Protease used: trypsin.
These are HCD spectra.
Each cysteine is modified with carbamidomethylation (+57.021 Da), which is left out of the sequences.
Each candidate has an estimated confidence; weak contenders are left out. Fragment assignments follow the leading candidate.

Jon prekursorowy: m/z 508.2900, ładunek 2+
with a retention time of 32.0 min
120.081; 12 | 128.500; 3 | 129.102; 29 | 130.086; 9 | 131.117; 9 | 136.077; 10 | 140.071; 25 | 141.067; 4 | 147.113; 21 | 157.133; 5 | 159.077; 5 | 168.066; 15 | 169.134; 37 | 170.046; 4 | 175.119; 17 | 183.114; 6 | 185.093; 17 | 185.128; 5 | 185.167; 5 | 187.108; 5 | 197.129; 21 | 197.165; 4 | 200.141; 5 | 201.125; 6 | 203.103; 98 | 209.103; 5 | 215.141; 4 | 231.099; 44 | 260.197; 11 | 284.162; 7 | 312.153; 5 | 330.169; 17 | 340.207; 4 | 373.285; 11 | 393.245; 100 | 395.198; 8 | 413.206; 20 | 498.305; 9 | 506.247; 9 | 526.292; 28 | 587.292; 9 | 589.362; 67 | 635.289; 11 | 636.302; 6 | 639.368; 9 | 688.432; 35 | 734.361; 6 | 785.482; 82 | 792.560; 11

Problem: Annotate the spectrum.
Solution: y1-H2O (129.102); y1-NH3 (130.086); y1 (147.113); int PV-CO (169.134); int TV-H2O (183.114); int PV (197.129); int TV (201.125); a2 (203.103); b2 (231.099); y2 (260.197); int VET (330.169); y7++ (393.245); int PVETV (526.292); y5 (589.362); y6 (688.432); y7 (785.482)

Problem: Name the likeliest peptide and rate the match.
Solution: {"TEPVETVLK": "high"}

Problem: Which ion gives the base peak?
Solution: m/z 393.245: y7++, the last 7 residues (PVETVLK), charge 2+.

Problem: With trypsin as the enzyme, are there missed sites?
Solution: Missed sites: 0.

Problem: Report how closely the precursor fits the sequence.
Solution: Calculated m/z: 508.2871; error: +5.6 ppm.